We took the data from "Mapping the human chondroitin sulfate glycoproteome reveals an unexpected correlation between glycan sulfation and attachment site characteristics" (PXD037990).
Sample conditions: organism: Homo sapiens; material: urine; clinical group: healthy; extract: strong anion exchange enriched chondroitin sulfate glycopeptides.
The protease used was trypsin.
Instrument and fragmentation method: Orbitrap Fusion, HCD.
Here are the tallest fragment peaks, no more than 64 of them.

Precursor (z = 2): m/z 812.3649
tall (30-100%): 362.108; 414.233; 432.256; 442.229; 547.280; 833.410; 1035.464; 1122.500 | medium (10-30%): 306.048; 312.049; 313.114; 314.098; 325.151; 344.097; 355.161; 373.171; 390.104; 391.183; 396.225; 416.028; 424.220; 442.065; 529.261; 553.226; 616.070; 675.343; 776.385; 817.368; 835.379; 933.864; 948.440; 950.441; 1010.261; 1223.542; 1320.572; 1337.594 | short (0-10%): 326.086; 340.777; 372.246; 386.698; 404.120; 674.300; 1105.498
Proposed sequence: NATNTSSDGTQDSIGR
Match confidence: 99%
PTMs: none; Formula: C61H102N22O30; Precursor mass error: +1.2 ppm; Intensity explained: 45%; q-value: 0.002; Precursor neutral mass: 1622.715 Da; Termini: one end was not made by the enzyme; Order not shown by the fragments: N1-T3, S13-R16
Assignments: 432.256 [y(4)], 547.280 [y(5)], 675.343 [y(6)], 776.385 [y(7)], 833.410 [y(8)], 948.440 [y(9)], 1035.464 [y(10)], 1122.500 [y(11)], 1223.542 [y(12)], 1337.594 [y(13)], 1320.572 [y(13)-NH3], 373.171 [internal-DSIG]